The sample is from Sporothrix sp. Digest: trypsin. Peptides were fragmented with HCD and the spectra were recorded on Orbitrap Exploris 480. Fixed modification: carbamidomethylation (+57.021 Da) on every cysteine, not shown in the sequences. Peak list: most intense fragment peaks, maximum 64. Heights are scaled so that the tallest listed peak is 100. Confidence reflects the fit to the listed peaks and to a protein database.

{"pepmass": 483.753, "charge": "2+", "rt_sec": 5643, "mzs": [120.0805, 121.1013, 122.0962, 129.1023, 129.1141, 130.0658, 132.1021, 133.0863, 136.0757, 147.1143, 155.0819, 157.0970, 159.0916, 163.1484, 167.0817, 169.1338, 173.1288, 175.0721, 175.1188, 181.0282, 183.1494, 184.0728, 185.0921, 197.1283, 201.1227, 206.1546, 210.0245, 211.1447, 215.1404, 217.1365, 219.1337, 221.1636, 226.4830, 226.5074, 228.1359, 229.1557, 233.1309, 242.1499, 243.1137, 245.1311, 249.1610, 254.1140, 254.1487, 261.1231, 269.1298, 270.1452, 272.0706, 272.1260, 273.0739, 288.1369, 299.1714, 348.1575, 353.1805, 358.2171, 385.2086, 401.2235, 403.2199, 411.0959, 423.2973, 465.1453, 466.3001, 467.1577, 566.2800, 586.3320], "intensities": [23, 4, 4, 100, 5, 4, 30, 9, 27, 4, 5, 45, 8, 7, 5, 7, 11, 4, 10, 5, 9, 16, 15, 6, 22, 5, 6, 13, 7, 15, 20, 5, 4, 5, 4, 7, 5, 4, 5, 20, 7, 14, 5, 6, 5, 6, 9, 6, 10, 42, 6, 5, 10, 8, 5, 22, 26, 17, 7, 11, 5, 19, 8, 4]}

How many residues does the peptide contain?
The peptide has 8 residues.

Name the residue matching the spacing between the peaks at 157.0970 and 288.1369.
The separation is 131.0399, consistent with methionine (M) at residue mass 131.0405.

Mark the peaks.
132.1021 y1 +I
219.1337 y2 +S
403.2199 y4 +PS
566.2800 y5 +Y
157.0970 b1 +(+43.01)-I
288.1369 b2 +M
401.2235 b3 +L
201.1227 y2-H2O
385.2086 y4-H2O
129.1023 a1
167.0817 internal-PS-H2O
175.0721 internal-SS
185.0921 internal-PS
217.1365 internal-ML-CO
245.1311 internal-ML
254.1140 internal-PSS-H2O
261.1231 internal-YP
272.1260 internal-PSS
348.1575 internal-YPS
136.0757 imm. Y

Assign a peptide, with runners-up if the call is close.
- (+43.01)-IMLYPSSI (confidence 90%)

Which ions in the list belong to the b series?
b1, b2 and b3.

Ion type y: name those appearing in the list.
y1, y2, y4 and y5.

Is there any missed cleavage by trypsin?
Missed sites: 0.